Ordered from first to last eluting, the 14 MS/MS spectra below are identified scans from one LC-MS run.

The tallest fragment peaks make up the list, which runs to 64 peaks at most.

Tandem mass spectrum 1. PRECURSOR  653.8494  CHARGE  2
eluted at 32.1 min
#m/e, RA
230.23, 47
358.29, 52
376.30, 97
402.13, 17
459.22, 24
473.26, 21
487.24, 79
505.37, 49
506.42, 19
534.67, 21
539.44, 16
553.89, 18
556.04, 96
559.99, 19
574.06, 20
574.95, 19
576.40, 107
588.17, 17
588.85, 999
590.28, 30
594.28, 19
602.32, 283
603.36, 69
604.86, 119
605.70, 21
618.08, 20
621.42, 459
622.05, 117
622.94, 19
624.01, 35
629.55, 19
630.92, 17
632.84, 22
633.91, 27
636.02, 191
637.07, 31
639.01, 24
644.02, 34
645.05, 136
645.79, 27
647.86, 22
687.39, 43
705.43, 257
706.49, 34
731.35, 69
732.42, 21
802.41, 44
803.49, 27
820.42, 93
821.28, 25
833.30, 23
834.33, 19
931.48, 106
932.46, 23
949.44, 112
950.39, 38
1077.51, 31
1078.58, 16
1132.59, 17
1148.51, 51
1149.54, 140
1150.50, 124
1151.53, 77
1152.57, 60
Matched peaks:
602.32,b3
705.43,y4
645.05,precursor-H2O^2
949.44,y6
576.40,y3
931.48,b6
376.30,y1
820.42,y5
731.35,b4
603.36,b3 iso1
505.37,y2
687.39,y4-H2O
950.39,y6 iso1
706.49,y4 iso1
821.28,y5 iso1
459.22,a2
732.42,b4 iso1
506.42,y2 iso1
Putative IDs:
* (+229.16)-QEDEAEK(+229.16) (98%)
Backbone bonds with an ion: 6 of 6

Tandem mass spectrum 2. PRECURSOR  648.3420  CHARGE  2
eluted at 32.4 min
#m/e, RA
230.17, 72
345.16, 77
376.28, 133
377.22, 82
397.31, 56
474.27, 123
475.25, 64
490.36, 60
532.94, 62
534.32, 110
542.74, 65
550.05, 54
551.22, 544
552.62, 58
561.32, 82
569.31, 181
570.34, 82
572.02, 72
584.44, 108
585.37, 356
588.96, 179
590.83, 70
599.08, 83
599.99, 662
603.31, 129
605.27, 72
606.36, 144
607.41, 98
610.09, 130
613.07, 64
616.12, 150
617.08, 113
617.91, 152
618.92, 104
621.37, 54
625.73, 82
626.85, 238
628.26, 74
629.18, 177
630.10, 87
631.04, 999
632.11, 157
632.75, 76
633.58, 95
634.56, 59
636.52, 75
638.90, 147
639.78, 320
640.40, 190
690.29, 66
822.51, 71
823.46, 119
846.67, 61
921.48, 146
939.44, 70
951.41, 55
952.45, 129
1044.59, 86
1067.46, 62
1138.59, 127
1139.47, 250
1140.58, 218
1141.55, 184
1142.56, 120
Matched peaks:
606.36,y3
376.28,y1
474.27,b2
561.32,b3
345.16,b1
822.51,y5
690.29,b4
951.41,y6
Putative IDs:
* (+229.16)-DESETEK(+229.16) (90%)
Backbone bonds with an ion: 5 of 6
Protein: Protein RCC2 (RCC2, Q9P258)

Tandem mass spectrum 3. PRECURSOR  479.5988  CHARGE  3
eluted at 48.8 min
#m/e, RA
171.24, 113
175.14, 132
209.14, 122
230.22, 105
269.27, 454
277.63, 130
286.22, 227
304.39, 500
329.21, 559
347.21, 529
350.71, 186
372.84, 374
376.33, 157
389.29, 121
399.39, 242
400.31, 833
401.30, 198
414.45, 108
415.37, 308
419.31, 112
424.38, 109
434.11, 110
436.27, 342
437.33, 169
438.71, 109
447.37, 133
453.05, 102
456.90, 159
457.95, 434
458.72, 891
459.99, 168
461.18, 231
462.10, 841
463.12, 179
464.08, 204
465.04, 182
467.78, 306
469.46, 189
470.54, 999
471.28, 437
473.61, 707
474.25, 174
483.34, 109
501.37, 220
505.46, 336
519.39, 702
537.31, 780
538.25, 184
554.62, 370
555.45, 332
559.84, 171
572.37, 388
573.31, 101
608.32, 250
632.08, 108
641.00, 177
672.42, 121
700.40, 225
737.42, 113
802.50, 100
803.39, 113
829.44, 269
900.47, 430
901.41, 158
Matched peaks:
400.31,y4
537.31,y5
473.61,precursor-H2O^3
519.39,b8^2
329.21,y3
269.27,y5^2
900.47,b7
572.37,b4
554.62,b9^2
415.37,b6^2
829.44,b6
608.32,y6
700.40,b5
501.37,b3
401.30,y4 iso1
538.25,y5 iso1
901.41,b7 iso1
175.14,y1
672.42,a5
737.42,y7
483.34,b3-H2O
632.08,b11^2
573.31,b4 iso1
Putative IDs:
* (+229.16)-AISAQEAHAPGR (99%)
Backbone bonds with an ion: 8 of 11
Protein: Carbohydrate sulfotransferase 13 (CHST13, Q8NET6)

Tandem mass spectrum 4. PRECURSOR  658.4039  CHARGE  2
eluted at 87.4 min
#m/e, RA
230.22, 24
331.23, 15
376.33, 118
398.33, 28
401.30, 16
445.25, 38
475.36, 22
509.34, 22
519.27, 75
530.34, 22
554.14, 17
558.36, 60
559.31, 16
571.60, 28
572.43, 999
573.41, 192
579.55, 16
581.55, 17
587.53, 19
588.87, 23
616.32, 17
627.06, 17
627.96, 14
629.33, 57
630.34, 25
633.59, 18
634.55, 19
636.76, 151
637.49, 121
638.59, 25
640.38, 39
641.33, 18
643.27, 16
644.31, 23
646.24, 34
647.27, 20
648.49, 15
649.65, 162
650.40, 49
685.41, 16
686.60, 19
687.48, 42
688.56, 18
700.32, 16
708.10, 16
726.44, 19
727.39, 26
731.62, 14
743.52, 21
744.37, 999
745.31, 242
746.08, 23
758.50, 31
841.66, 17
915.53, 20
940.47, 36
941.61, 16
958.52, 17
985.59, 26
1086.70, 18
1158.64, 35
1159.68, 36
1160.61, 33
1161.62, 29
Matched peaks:
572.43,y3
744.37,b5
745.31,b5 iso1
573.41,y3 iso1
649.65,precursor-H2O^2
376.33,y1
558.36,b3
629.33,b4
687.48,y4
445.25,b2
940.47,b7
758.50,y5
985.59,y7
727.39,b5-NH3
630.34,b4 iso1
475.36,y2
530.34,a3
688.56,y4 iso1
941.61,b7 iso1
559.31,b3 iso1
Putative IDs:
* (+229.16)-TNLADPVK(+229.16) (99%)
Backbone bonds with an ion: 7 of 7
Protein: Dehydrogenase/reductase SDR family member 9 (DHRS9, Q9BPW9)

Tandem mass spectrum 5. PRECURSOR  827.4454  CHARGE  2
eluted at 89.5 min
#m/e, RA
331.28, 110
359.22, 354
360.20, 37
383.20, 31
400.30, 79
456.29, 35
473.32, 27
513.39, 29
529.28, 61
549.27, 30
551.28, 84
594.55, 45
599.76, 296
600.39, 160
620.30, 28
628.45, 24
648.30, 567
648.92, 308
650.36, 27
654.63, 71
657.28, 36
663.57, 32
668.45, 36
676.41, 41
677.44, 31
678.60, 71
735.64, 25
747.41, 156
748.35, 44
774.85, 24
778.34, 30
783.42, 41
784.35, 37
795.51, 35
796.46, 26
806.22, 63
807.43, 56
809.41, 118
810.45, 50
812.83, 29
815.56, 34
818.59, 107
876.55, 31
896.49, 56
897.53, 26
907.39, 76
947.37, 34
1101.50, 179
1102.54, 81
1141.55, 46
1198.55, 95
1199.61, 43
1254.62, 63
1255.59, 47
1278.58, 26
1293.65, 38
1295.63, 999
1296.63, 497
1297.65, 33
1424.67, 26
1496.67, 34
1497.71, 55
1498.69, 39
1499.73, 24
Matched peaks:
1295.63,y12
648.30,y12^2
1296.63,y12 iso1
359.22,b1
599.76,y11^2
1101.50,y10
747.41,y6
331.28,a1
818.59,precursor-H2O^2
1198.55,y11
551.28,y10^2
1102.54,y10 iso1
400.30,y3
907.39,b7
1254.62,b10
1255.59,b10 iso1
1141.55,b9
748.35,y6 iso1
1199.61,y11 iso1
676.41,y5
360.20,b1 iso1
456.29,b2
947.37,y8
383.20,y3-NH3
876.55,y7
778.34,b6
513.39,y4
650.36,b4
1278.58,y12-NH3
Putative IDs:
* (+229.16)-EPPPGAEAYIPQR (99%)
Backbone bonds with an ion: 10 of 12
Protein: Phospholipid-transporting ATPase IH (ATP11A, P98196)

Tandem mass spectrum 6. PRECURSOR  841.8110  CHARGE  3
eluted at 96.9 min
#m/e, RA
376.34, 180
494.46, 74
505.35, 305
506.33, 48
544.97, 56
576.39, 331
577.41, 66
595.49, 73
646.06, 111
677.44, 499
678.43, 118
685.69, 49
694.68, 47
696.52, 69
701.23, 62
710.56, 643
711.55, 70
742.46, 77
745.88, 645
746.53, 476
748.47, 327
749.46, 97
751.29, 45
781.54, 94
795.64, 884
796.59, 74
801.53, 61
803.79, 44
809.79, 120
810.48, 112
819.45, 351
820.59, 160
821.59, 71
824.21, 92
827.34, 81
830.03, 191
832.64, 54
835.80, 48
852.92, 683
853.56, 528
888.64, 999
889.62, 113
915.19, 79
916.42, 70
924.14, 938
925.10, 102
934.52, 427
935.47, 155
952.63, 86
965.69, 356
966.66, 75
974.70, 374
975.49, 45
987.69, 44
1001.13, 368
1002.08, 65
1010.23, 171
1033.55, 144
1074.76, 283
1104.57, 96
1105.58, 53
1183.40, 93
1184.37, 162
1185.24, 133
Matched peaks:
888.64,b13^2
924.14,b14^2
795.64,b11^2
852.92,b12^2
745.88,b10^2
710.56,b9^2
677.44,y4
934.52,y7
974.70,b15^2
1001.13,b16-H2O^2
965.69,b15-H2O^2
819.45,y6
576.39,y3
748.47,y5
505.35,y2
1074.76,b17^2
376.34,y1
1010.23,b16^2
820.59,y6 iso1
935.47,y7 iso1
1033.55,y8
678.43,y4 iso1
646.06,b8^2
749.46,y5 iso1
1104.57,y9
915.19,b14-H2O^2
494.46,b5^2
595.49,b7^2
577.41,y3 iso1
544.97,b6^2
1105.58,y9 iso1
506.33,y2 iso1
987.69,b5
Putative IDs:
* (+229.16)-TLK(+229.16)GETTTEAVDAATAEK(+229.16) (99%)
Backbone bonds with an ion: 13 of 17
Protein: Immunoglobulin G-binding protein G (spg, P06654)

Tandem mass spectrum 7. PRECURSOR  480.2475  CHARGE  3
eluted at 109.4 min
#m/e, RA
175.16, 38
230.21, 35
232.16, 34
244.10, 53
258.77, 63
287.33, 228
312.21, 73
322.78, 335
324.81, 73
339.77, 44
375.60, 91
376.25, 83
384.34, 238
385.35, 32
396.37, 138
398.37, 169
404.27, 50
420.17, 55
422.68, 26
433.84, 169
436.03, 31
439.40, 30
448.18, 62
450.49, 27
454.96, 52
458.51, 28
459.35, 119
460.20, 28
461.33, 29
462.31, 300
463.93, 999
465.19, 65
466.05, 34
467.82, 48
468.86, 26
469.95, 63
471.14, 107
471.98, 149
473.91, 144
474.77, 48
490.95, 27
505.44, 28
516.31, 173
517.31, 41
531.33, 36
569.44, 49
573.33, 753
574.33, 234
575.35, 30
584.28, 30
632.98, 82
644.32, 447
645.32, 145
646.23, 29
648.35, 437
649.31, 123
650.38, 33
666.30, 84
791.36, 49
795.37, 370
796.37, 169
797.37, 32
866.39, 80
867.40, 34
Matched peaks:
573.33,y5
644.32,y6
648.35,b3
795.37,b4
322.78,y6^2
462.31,b2
574.33,y5 iso1
287.33,y5^2
516.31,y4
398.37,b4^2
796.37,b4 iso1
433.84,b5^2
645.32,y6 iso1
396.37,y7^2
649.31,b3 iso1
459.35,y3
632.98,b9^2
866.39,b5
312.21,y2
791.36,y7
517.31,y4 iso1
175.16,y1
867.40,b5 iso1
460.20,y3 iso1
Putative IDs:
* (+229.16)-TMWFAGGFHR (99%)
Backbone bonds with an ion: 8 of 9
Protein: Lysophosphatidylcholine acyltransferase 1 (LPCAT1, Q8NF37)

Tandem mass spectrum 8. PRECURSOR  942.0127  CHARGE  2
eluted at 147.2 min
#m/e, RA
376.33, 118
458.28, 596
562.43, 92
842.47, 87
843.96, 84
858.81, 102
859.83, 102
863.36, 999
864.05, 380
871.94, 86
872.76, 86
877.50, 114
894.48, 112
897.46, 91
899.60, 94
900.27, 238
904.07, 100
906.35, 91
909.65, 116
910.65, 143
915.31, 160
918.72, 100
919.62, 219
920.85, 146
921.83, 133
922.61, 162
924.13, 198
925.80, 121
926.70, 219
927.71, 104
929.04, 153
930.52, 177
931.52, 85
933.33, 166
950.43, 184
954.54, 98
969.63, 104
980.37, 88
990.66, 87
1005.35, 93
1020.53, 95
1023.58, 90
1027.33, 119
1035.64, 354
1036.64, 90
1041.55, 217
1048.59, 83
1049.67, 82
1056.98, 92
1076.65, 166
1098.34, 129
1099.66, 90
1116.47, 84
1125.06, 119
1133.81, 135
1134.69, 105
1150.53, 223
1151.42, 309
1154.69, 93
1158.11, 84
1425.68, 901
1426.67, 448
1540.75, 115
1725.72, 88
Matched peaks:
1425.68,y10
458.28,b2
1426.67,y10 iso1
1041.55,y6
933.33,precursor-H2O^2
1076.65,b8
376.33,y1
1540.75,y11
954.54,y5
1154.69,y7
562.43,y2
1023.58,y6-H2O
842.47,b6
Putative IDs:
* (+229.16)-IDPSSLSFNMWK(+229.16) (99%)
Backbone bonds with an ion: 8 of 11
Protein: Scavenger receptor class B member 1 (SCARB1, Q8WTV0)

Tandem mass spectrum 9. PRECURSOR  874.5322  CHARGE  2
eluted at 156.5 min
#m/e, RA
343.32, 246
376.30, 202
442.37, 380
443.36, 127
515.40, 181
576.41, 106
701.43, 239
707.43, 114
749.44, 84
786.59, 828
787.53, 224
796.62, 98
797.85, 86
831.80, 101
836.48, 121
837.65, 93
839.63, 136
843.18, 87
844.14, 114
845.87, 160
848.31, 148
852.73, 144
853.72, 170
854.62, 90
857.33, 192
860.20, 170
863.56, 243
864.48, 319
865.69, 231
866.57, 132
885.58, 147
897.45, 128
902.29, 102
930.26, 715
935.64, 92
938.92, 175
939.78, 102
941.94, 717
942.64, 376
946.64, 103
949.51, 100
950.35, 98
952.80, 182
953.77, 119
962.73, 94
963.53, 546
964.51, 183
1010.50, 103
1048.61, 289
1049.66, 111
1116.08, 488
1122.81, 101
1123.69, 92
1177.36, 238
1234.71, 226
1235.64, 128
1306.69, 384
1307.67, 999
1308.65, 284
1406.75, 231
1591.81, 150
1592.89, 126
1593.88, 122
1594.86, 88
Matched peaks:
1306.69,y9
442.37,b2
343.32,b1
376.30,y1
852.73,b6
443.36,b2 iso1
1122.81,y7
749.44,y4
Putative IDs:
* (+229.16)-IVPSLLFNMQK(+229.16) (90%)
Backbone bonds with an ion: 6 of 10
Protein: Protein EFR3 homolog A (EFR3A, Q14156)

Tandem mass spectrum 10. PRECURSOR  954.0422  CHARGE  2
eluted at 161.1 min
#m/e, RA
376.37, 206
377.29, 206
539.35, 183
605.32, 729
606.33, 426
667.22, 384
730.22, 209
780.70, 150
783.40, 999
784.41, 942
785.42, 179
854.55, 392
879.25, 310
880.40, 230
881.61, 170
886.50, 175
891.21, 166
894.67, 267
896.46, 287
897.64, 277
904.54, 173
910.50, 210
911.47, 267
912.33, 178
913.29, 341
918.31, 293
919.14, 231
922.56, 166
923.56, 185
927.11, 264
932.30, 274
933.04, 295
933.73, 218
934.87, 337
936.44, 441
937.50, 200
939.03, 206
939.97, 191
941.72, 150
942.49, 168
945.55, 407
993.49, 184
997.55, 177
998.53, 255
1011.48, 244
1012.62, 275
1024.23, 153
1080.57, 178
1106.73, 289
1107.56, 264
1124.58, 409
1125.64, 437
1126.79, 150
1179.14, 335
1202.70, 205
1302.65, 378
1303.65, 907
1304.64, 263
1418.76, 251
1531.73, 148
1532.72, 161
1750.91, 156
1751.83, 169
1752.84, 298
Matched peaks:
783.40,y4
605.32,b3
1124.58,b8
1302.65,y9
896.46,y5
1011.48,b7
910.50,b6
377.29,b1
376.37,y1
993.49,b7-H2O
539.35,y2
997.55,y6
1532.72,b11 iso1
1531.73,b11
Putative IDs:
* (+229.16)-FIDTGFTLPFYK(+229.16) (99%)
Backbone bonds with an ion: 7 of 11
Protein: NEDD4-like E3 ubiquitin-protein ligase WWP2 (WWP2, O00308)

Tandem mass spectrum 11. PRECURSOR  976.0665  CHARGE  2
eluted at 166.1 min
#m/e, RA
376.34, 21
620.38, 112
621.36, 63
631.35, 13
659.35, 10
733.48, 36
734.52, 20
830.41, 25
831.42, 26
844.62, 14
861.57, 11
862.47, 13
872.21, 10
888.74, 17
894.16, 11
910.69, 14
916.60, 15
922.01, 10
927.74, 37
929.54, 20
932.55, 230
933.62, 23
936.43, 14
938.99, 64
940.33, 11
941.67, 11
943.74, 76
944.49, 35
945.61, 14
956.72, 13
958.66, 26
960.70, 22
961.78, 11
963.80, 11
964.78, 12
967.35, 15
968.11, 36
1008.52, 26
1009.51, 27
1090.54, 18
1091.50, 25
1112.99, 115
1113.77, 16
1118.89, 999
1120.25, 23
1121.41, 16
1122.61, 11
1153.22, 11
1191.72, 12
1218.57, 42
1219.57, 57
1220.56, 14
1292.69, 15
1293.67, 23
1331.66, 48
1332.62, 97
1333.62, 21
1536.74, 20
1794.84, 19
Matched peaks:
620.38,y3
943.74,b7
1331.66,b10
1218.57,b9
733.48,y4
1008.52,y6
830.41,b6
376.34,y1
734.52,y4 iso1
861.57,y5
Putative IDs:
* (+229.16)-SVGWGNIFQLPFK(+229.16) (90%)
Backbone bonds with an ion: 6 of 12
Protein: Protein unc-93 homolog B1 (UNC93B1, Q9H1C4)

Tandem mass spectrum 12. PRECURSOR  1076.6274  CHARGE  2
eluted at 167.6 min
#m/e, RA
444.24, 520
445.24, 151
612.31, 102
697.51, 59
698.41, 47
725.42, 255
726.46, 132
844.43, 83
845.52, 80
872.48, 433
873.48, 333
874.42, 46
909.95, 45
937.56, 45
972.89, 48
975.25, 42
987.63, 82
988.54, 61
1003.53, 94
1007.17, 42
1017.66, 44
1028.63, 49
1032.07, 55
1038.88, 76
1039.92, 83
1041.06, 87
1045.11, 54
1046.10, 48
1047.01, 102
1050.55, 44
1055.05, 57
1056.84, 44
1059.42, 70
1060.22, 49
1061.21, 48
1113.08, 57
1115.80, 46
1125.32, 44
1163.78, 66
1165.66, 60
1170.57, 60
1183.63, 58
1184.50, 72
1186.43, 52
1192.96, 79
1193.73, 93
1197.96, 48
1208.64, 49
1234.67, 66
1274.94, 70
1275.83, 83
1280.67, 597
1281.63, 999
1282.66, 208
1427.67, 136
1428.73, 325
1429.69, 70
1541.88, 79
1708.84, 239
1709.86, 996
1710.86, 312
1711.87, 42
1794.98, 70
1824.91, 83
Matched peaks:
1280.67,y12
444.24,b2
872.48,b6
725.42,b5
1708.84,y16
445.24,b2 iso1
1427.67,y13
726.46,b5 iso1
612.31,b4
844.43,a6
987.63,y9
1234.67,a10
988.54,y9 iso1
697.51,a5
1183.63,y11
Putative IDs:
* (+229.16)-VDPALFPPVPLFTAVPSR (90%)
Backbone bonds with an ion: 6 of 17
Protein: Mannosyl-oligosaccharide glucosidase (MOGS, Q13724)

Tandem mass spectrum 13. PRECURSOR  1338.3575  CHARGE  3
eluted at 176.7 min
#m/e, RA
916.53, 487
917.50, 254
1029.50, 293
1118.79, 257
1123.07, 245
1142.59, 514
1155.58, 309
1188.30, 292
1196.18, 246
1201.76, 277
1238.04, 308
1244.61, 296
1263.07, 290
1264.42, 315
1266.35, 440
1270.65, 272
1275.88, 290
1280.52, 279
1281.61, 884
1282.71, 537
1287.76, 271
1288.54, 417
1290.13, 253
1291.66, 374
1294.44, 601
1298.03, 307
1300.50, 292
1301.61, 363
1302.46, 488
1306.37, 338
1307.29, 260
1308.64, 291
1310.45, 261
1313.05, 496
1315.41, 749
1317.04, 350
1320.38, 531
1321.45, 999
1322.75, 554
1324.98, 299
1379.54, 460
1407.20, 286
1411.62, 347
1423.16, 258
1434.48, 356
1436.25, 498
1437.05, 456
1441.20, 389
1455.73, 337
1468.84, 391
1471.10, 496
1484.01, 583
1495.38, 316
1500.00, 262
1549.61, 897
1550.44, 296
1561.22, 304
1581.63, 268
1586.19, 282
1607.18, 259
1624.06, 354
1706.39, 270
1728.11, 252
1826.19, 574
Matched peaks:
1549.61,y27^2
1826.19,b30^2
1142.59,b8
1436.25,y25^2
916.53,b6
1266.35,y22^2
1029.50,b7
1308.64,b10-H2O
1607.18,y28^2
917.50,b6 iso1
1728.11,y30^2
1123.07,b18^2
Putative IDs:
* (+229.16)-LSELEDLLPSRPEVPNIIGETEEVELQEFDSTR (90%)
Backbone bonds with an ion: 8 of 32
Protein: DnaJ homolog subfamily A member 2 (DNAJA2, O60884)

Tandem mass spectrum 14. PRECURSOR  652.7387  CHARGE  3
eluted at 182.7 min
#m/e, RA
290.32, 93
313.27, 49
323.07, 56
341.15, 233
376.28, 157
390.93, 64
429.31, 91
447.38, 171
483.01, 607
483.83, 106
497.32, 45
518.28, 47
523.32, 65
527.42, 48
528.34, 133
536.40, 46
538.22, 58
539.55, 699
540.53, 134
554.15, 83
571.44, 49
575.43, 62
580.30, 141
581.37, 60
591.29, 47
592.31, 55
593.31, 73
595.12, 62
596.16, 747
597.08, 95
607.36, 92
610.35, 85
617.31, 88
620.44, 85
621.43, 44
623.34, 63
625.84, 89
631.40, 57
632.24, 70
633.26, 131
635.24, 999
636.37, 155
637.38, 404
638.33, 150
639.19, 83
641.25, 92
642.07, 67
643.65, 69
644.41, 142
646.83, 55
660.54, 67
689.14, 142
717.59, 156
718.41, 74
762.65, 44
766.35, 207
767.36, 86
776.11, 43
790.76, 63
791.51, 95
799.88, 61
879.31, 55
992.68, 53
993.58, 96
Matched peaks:
596.16,b10^2
539.55,b9^2
483.01,b8^2
637.38,y4
766.35,y5
447.38,b7^2
376.28,y1
717.59,b13^2
638.33,y4 iso1
689.14,b12^2
580.30,y3
767.36,y5 iso1
610.35,b4
660.54,b11^2
523.32,y2
581.37,y3 iso1
592.31,b4-H2O
992.68,y7
497.32,b3
Putative IDs:
* (+229.16)-APVLVALALIEGGM(+15.99)K(+229.16) (90%)
Backbone bonds with an ion: 10 of 14
Protein: Protein tyrosine phosphatase type IVA 1 (PTP4A1, Q93096)

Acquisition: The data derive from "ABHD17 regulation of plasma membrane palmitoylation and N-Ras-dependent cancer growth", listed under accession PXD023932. The origin of the sample is Homo sapiens. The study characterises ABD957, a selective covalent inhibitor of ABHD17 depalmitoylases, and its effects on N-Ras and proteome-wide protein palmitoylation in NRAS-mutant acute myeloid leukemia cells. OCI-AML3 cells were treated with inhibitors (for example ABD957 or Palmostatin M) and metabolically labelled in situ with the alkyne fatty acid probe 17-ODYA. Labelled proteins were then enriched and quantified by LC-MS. Experimental condition: strain: OCI-AML3; material: cells. Digestion enzyme: trypsin. MS/MS fragmentation: CID. The fragment scans are low resolution (about ±0.5 m/z).